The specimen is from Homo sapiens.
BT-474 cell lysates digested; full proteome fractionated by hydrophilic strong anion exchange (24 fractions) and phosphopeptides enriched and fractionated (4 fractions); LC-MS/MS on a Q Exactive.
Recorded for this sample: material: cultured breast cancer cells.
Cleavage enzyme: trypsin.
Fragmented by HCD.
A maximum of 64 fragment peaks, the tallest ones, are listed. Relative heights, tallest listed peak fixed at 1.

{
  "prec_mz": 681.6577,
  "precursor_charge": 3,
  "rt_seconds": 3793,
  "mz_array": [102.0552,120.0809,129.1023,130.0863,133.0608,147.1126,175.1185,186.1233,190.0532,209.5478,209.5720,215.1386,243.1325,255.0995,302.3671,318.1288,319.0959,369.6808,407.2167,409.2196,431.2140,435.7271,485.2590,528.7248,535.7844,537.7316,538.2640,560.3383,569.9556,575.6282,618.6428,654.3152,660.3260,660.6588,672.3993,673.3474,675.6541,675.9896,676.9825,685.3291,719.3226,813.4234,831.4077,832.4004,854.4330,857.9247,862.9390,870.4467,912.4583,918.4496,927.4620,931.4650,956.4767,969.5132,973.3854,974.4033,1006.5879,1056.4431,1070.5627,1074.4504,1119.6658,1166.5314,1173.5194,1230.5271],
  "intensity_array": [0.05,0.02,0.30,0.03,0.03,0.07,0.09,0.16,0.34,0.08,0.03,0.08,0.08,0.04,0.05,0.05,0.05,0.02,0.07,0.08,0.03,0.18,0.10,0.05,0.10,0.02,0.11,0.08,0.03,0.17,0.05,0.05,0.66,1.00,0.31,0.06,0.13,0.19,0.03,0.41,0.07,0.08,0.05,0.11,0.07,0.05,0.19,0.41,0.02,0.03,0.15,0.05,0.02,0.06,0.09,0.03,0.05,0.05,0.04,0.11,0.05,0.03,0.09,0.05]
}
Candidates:
* [+42.0106]-M[+15.9949]EPGRGGTETVGKFEFSR (prob. 0.99)
PTMs: acetylation on the N-terminus and oxidation on M1 | Elemental formula: C87H135N25O30S | Share of listed intensity explained: 73% | Protein match: Serine/threonine-protein kinase ULK1 (ULK1, O75385) | Neutral mass: 2041.951 Da | Order not shown by the fragments: P3-E9, F16-S17
Matched peaks: [(660.6588, "precursor-CH4SO+++ isotope"), (660.3260, "precursor-CH4SO+++"), (870.4467, "y7+"), (685.3291, "y5+"), (190.0532, "b1+"), (675.9896, "precursor-NH3+++"), (862.9390, "y16++"), (435.7271, "y7++"), (575.6282, "y16+++"), (186.1233, "int. GK"), (927.4620, "y17++"), (675.6541, "precursor-H2O+++"), (1074.4504, "b10+"), (538.2640, "y4+"), (485.2590, "y8++"), (535.7844, "y9++"), (1173.5194, "b11+"), (175.1185, "y1+"), (409.2196, "y3+"), (813.4234, "y6+"), (854.4330, "y16-NH3++"), (407.2167, "y6++"), (969.5132, "y8+"), (102.0552, "E immonium"), (528.7248, "b10-H2O++"), (618.6428, "y17+++"), (319.0959, "b2+"), (1056.4431, "b10-H2O+"), (1070.5627, "y9+"), (255.0995, "b2-CH4SO+"), (431.2140, "int. TETV"), (918.4496, "y17-H2O++"), (120.0809, "F immonium"), (537.7316, "b10++")]